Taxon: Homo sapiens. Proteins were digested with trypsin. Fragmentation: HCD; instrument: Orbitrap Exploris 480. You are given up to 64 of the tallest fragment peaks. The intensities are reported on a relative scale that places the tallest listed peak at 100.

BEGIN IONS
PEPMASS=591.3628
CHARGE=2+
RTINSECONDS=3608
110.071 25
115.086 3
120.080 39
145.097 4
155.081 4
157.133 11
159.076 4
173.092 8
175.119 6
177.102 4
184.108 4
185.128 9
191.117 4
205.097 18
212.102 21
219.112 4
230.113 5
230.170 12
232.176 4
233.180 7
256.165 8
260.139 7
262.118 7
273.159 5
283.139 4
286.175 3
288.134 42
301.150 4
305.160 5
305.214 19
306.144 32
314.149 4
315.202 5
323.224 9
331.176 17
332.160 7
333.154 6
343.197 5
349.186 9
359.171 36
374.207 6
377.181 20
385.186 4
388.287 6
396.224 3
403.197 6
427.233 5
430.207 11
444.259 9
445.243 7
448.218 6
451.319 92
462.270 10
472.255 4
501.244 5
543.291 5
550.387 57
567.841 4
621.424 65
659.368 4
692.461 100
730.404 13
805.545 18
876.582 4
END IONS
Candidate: FGTAIAAVK(tmtpro) - 99%
PTMs: a TMTpro tag on K9
Elemental formula: C49[13C]7H93N11[15N]2O14
Intensity explained: 72%
Observed mass: 1180.711 Da
Matched peaks:
120.080  Imm-F
145.097  int TA-CO
155.081  int TA-H2O
157.133  int AI-CO
159.076  int GT
173.092  int TA
177.102  a2
185.128  int AI
205.097  b2
212.102  int GTA-H2O
230.113  int GTA
256.165  int AIA
286.175  int TAI
288.134  b3-H2O
305.214  cleaved tag
306.144  b3
343.197  int GTAI
349.186  a4
359.171  b4-H2O
377.181  b4
451.319  y1
472.255  b5-H2O
543.291  b6-H2O
550.387  y2
621.424  y3
692.461  y4
805.545  y5
876.582  y6